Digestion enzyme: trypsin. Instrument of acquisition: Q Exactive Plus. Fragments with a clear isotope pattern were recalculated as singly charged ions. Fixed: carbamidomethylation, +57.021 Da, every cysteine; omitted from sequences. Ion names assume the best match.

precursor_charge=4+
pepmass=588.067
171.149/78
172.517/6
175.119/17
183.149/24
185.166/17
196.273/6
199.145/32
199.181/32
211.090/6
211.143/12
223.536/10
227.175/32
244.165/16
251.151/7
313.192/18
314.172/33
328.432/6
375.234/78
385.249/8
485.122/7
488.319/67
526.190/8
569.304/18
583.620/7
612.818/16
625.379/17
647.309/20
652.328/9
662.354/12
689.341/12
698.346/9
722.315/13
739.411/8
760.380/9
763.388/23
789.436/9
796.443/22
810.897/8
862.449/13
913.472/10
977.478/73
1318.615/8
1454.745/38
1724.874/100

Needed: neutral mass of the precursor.
Mass (neutral) 2348.239 Da, computed as (m/z − 1.00728) × 4.

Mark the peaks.
y1+ = 175.119, internal PL-CO = 183.149, internal PL = 211.143, internal HI = 251.151, y5++ = 313.192, y3+ = 375.234, y4+ = 488.319, b5+ = 569.304, b11++ = 612.818, y5+ = 625.379, b12++ = 662.354, b6+ = 698.346, y7+ = 796.443, b13+ = 1454.745, b16+ = 1724.874

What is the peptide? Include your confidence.
- RPLSDEERGIAVMVGNHIVTR | almost certain

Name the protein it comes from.
Uncharacterized protein (NVIE_005330, A0A060HDC1), residues 243 to 263.